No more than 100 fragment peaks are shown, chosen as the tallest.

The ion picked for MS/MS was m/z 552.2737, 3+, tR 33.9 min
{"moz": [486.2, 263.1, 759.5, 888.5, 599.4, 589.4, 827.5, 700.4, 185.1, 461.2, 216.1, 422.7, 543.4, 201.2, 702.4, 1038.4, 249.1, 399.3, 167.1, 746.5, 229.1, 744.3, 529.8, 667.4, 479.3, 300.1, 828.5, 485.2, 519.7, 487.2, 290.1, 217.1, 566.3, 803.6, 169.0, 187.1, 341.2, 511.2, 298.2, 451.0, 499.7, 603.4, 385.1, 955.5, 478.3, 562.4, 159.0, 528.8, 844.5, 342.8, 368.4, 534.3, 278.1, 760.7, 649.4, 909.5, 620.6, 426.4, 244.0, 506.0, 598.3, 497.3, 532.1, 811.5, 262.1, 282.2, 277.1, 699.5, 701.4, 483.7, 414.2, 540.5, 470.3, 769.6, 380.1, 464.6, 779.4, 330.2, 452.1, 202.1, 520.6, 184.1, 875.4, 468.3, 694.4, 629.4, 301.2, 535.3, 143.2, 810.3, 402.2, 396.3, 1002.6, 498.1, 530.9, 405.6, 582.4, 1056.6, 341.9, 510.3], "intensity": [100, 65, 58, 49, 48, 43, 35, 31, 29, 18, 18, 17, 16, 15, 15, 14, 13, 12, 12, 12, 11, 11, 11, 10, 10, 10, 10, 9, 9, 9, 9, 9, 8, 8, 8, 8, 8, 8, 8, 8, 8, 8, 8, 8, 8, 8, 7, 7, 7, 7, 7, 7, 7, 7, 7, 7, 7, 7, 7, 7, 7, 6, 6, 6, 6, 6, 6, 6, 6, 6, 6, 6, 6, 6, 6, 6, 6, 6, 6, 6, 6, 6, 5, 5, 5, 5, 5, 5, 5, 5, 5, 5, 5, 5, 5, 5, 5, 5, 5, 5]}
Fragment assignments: 185.1 y1, 300.1 y2, 399.3 y3, 486.2 y4, 599.4 y5, 700.4 y6, 229.1 b2, 479.3 b4, 566.3 b5, 667.4 b6, 827.5 b7, 414.2 b7++, 955.5 b8, 478.3 b8++, 1056.6 b9, 528.8 b9++, 167.1 y1-H2O, 282.2 y2-H2O, 468.3 y4-H2O, 461.2 b4-H2O, 649.4 b6-H2O, 201.2 a2, 519.7 b9-H2O++ or y13+++, 487.2 y4 isotope, 701.4 y6 isotope
Putative peptide: VELHSTC(+57.02)QTISVDR(+10.01), confident, 99%
Elemental formula: C61[13C]6H113N17[15N]4O25S; Precursor mass error: -1.6 ppm; Intensity explained: 36%; Bonds covered: 11 of 13; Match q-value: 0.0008

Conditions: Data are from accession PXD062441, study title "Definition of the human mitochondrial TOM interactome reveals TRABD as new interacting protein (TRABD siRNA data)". Taxonomy: Homo sapiens. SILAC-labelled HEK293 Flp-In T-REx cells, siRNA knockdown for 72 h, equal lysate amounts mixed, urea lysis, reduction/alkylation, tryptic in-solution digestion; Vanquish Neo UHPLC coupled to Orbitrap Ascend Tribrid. Conditions of this sample: strain: HEK293 Flp-In T-REx; material: whole cell lysate; medium: SILAC DMEM high glucose with 10% dialyzed FBS; time: 72 h after siRNA transfection; silac mix: TRABD siRNA versus non-targeting siRNA. The digesting enzyme was trypsin. Which instrument and fragmentation? Orbitrap Ascend and HCD. The fragment scans are low resolution (about ±0.5 m/z).